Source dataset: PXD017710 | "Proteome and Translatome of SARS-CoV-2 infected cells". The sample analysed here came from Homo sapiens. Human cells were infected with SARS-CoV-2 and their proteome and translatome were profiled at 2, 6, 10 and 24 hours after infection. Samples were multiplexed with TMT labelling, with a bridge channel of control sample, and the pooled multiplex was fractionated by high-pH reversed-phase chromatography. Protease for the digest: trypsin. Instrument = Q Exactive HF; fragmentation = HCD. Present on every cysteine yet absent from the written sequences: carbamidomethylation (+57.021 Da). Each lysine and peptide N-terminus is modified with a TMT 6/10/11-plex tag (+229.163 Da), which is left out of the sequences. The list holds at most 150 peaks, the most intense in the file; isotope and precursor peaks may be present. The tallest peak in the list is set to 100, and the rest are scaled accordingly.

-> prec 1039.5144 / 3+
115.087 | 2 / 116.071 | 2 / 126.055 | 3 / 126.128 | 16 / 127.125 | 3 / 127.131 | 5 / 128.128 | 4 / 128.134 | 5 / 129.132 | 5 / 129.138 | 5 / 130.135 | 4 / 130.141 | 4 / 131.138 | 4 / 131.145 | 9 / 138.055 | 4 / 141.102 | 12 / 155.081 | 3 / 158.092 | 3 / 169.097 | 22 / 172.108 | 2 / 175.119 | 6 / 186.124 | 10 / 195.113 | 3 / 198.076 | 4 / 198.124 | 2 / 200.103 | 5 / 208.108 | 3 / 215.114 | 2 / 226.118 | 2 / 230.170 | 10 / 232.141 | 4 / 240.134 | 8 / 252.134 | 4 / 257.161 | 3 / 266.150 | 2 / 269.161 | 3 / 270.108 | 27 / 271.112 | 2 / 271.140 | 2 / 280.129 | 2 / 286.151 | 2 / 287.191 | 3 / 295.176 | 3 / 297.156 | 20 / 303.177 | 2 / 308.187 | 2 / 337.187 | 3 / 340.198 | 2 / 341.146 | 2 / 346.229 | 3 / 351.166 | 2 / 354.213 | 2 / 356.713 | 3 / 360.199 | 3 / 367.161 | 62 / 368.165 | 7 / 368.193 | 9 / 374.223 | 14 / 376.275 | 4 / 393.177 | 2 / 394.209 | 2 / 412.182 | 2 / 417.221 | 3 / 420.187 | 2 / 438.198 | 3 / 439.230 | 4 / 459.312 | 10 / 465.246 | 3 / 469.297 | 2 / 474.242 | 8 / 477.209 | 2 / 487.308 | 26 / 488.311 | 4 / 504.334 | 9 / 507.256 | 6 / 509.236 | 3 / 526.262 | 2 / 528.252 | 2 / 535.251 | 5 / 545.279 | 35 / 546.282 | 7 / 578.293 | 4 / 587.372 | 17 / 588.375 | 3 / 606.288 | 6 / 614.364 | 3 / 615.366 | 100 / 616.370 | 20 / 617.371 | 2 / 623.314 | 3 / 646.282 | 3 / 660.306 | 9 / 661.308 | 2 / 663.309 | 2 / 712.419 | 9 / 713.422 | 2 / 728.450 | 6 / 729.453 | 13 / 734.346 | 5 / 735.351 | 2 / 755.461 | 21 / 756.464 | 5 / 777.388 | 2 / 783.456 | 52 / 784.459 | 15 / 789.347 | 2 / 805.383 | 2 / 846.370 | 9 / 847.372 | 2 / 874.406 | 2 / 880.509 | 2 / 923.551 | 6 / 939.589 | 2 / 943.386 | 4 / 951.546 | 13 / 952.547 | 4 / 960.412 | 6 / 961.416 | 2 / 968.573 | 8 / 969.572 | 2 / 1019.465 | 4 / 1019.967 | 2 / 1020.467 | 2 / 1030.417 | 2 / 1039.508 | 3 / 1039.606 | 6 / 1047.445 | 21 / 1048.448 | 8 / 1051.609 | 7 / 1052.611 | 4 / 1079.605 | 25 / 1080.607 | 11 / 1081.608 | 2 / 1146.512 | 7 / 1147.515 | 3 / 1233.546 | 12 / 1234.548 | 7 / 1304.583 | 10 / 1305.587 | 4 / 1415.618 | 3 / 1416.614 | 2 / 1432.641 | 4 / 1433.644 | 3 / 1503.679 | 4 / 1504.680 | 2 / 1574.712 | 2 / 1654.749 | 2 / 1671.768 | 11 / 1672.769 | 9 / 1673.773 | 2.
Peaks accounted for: 175.119 [y1+ +R] | 232.141 [y2+ +G] | 303.177 [y3+ +A] | 360.199 [y4+ +G] | 417.221 [y5+ +G] | 474.242 [y6+ +G] | 545.279 [y7+ +A] | 660.306 [y8+ +D] | 789.347 [y9+ +E] | 846.370 [y10+ +G] | 960.412 [y11+ +N] | 1047.445 [y12+ +S] | 1146.512 [y13+ +V] | 1233.546 [y14+ +S] | 1304.583 [y15+ +A] | 1432.641 [y16+ +Q] | 1503.679 [y17+ +A] | 1574.712 [y18+ +A] | 1671.768 [y19+ +P] | 1019.465 [y23++] | 287.191 [b1+ +G] | 374.223 [b2+ +S] | 487.308 [b3+ +L] | 615.366 [b4+ +Q] | 712.419 [b5+ +P] | 783.456 [b6+ +A] | 880.509 [b7+ +P] | 951.546 [b8+ +A] | 1079.605 [b9+ +Q] | 158.092 [y1-NH3+] | 215.114 [y2-NH3+] | 286.151 [y3-NH3+] | 528.252 [y7-NH3+] | 943.386 [y11-NH3+] | 1030.417 [y12-NH3+] | 1415.618 [y16-NH3+] | 1654.749 [y19-NH3+] | 469.297 [b3-H2O+] | 346.229 [a2+] | 459.312 [a3+] | 587.372 [a4+] | 755.461 [a6+] | 923.551 [a8+] | 1051.609 [a9+] | 1039.508 [p+++] | 141.102 [internal PA-CO] | 155.081 [internal PG] | 169.097 [internal PA] | 172.108 [internal AQ-CO] | 195.113 [internal PP] | 198.124 [internal QP-CO] | 200.103 [internal AQ] | 226.118 [internal QP] | 240.134 [internal APA] | 252.134 [internal PPG] | 266.150 [internal PAP] | 270.108 [internal PGD] | 271.140 [internal AAQ] | 297.156 [internal QPA] | 337.187 [internal PAPA] | 341.146 [internal GDPA] | 367.161 [internal PPGD] | 368.193 [internal APAQ] | 394.209 [internal QPAP] | 438.198 [internal PGDPA] | 439.230 [internal PAAQA] | 465.246 [internal PAPAQ] | 509.236 [internal PGDPAA] | 526.262 [internal PAAQAS] | 535.251 [internal PPGDPA] | 230.170 [cleaved tag] | 126.128 [reporter ion] | 127.125 [reporter ion] | 127.131 [reporter ion] | 128.128 [reporter ion] | 128.134 [reporter ion] | 129.132 [reporter ion] | 129.138 [reporter ion] | 130.135 [reporter ion] | 130.141 [reporter ion] | 131.138 [reporter ion] | 131.145 [reporter ion] | 271.112 [internal PGD isotope] | 368.165 [internal PPGD isotope] | 488.311 [b3+ isotope] | 546.282 [y7+ isotope] | 588.375 [a4+ isotope] | 616.370 [b4+ isotope] | 617.371 [b4+ 2nd isotope] | 661.308 [y8+ isotope] | 713.422 [b5+ isotope] | 756.464 [a6+ isotope] | 784.459 [b6+ isotope] | 847.372 [y10+ isotope] | 952.547 [b8+ isotope] | 961.416 [y11+ isotope] | 1019.967 [y23++ isotope] | 1020.467 [y23++ 2nd isotope] | 1048.448 [y12+ isotope] | 1052.611 [a9+ isotope] | 1080.607 [b9+ isotope] | 1081.608 [b9+ 2nd isotope] | 1147.515 [y13+ isotope] | 1234.548 [y14+ isotope] | 1305.587 [y15+ isotope] | 1416.614 [y16-NH3+ isotope] | 1433.644 [y16+ isotope] | 1504.680 [y17+ isotope] | 1672.769 [y19+ isotope] | 1673.773 [y19+ 2nd isotope]
Top candidate: GSLQPAPAQPPGDPAAQASVSNGEDAGGGAGR
Posterior probability: 99%
Precursor error: +2.9 ppm
Intensity explained: 87%
Cleavages seen: 28 of 31
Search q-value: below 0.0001
Protein match: Ubiquitin domain-containing protein UBFD1 (UBFD1, O14562)
Location: 52-83
Measured neutral mass: 3115.521 Da